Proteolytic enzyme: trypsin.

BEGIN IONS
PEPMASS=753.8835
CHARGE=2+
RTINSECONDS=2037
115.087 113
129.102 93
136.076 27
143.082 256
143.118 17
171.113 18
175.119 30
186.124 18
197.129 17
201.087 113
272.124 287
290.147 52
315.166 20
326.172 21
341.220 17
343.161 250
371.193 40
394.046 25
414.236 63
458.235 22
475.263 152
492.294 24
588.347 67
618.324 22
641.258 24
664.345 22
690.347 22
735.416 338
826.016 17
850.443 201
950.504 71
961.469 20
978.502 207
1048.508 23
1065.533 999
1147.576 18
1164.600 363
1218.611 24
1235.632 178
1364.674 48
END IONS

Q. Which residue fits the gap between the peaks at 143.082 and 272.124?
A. A difference of 129.042 is observed; it matches glutamate (E), residue mass 129.043.

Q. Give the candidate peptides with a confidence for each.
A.
1. AAEAVSQDFIGKRD	confident, 99%

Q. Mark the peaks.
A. {"290.147": "y2 +RD", "475.263": "y4 +GK", "588.347": "y5 +I", "735.416": "y6 +F", "850.443": "y7 +D", "978.502": "y8 +Q", "1065.533": "y9 +S", "1164.600": "y10 +V", "1235.632": "y11 +A", "618.324": "y11^2+", "1364.674": "y12 +E", "143.082": "b2 +AA", "272.124": "b3 +E", "343.161": "b4 +A", "458.235": "y4-NH3", "961.469": "y8-NH3", "1048.508": "y9-NH3", "1147.576": "y10-NH3", "1218.611": "y11-NH3", "115.087": "a2", "315.166": "a4", "143.118": "internal-AV-CO", "171.113": "internal-AV", "186.124": "internal-GK", "201.087": "internal-AE", "371.193": "internal-AEAV"}

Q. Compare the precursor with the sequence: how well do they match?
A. Taking 753.8810 as the calculated m/z, the error equals +3.3 ppm.